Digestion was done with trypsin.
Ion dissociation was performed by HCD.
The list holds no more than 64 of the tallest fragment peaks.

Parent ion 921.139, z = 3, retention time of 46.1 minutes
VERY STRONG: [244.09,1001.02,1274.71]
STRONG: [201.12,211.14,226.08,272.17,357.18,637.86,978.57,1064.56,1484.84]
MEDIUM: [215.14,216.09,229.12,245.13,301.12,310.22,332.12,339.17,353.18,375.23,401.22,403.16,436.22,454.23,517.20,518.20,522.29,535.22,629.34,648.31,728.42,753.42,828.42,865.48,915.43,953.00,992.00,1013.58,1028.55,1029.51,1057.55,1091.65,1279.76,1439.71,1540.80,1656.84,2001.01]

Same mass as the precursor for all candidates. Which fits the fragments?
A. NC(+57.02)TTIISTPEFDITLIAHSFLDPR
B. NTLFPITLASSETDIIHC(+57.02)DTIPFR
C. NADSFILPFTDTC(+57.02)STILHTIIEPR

NADSFILPFTDTC(+57.02)STILHTIIEPR, labeled C.

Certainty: very strong
Marked peaks: 272.17 -> y2, 301.12 -> b3, 401.22 -> y3, 517.20 -> b5-18, 518.20 -> b5-17, 535.22 -> b5, 648.31 -> b6, 728.42 -> y6, 828.42 -> y14(2+), 865.48 -> y7, 978.57 -> y8, 992.00 -> y17-18(2+), 1001.02 -> y17(2+), 1057.55 -> y18(2+), 1091.65 -> y9, 1279.76 -> y11, 1540.80 -> y13, 2001.01 -> y17